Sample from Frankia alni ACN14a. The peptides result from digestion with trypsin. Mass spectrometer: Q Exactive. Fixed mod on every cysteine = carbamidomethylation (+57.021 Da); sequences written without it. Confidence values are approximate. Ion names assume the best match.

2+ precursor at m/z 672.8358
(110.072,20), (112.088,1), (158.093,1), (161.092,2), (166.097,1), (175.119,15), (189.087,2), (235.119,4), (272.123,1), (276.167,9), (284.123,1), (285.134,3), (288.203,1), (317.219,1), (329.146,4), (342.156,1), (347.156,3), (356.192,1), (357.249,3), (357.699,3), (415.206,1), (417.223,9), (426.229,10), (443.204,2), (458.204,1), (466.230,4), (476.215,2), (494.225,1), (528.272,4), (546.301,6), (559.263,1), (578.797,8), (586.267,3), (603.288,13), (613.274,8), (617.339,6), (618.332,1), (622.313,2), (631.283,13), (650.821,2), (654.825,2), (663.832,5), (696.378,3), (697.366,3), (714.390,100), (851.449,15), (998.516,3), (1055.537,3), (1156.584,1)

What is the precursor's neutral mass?
Result 1343.657 Da; calc: (m/z − 1.00728) × 2.

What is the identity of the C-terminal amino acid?
That is arginine (R).

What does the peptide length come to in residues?
Number of residues: 14.

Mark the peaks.
  175.119 y1
  546.301 y6
  617.339 y7
  714.390 y8
  357.699 y8^2+
  851.449 y9
  426.229 y9^2+
  998.516 y10
  1055.537 y11
  528.272 y11^2+
  1156.584 y12
  578.797 y12^2+
  622.313 y13^2+
  189.087 b2
  347.156 b4
  494.225 b5
  631.283 b6
  158.093 y1-NH3
  696.378 y8-H2O
  697.366 y8-NH3
  417.223 y9-H2O^2+
  272.123 b3-H2O
  329.146 b4-H2O
  476.215 b5-H2O
  613.274 b6-H2O
  161.092 a2
  466.230 a5
  603.288 a6
  663.832 precursor-H2O^2+
  235.119 int HP
  285.134 int FH
  342.156 int GFH
  443.204 int TGFH
  110.072 imm(H)
  112.088 imm(R-NH3)

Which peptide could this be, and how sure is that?
TSTGFHPAGGASVR
Posterior probability: 99%

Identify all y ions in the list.
y1, y6, y7, y8, y9, y10, y11, y12 and y13.